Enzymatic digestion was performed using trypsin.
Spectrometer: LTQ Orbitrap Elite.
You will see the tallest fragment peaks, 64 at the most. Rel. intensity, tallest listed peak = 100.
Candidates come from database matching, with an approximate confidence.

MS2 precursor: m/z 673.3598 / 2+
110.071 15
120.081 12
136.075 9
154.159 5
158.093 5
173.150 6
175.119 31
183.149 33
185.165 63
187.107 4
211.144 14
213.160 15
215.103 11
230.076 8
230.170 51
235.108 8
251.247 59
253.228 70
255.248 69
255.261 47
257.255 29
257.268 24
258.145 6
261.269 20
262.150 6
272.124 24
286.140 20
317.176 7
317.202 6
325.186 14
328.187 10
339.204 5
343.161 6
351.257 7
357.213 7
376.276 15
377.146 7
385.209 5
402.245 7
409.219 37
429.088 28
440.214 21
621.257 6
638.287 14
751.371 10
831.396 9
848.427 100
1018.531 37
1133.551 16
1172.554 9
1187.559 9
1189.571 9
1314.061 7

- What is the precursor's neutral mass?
  Mass (neutral) 1344.705 Da, computed as (m/z − 1.00728) × 2.

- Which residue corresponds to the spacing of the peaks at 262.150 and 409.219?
  Here the gap is 147.069, a match for phenylalanine (F) with its residue mass of 147.068.

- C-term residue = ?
  Arginine (R)

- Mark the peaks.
  175.119 -> y1 +R; 262.150 -> y2 +S; 409.219 -> y3 +F; 638.287 -> y5 +ND; 751.371 -> y6 +I; 848.427 -> y7 +P; 1018.531 -> y9 +GL; 1133.551 -> y10 +D; 213.160 -> b2 +IV; 328.187 -> b3 +D; 385.209 -> b4 +G; 158.093 -> y1-NH3; 621.257 -> y5-NH3; 831.396 -> y7-NH3; 185.165 -> a2; 357.213 -> a4; 272.124 -> internal VDG; 286.140 -> internal DGL; 325.186 -> internal PIN; 343.161 -> internal IND; 377.146 -> internal NDF; 440.214 -> internal PIND; 120.081 -> imm(F)

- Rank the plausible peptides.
  IVDGLPINDFSR - 0.99

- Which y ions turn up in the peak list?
  y1, y2, y3, y5, y6, y7, y9 and y10.

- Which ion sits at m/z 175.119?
  Ion: y1. m/z: 175.119. Corresponds to the last residue (R), charge 1+.

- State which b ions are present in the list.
  b2, b3 and b4.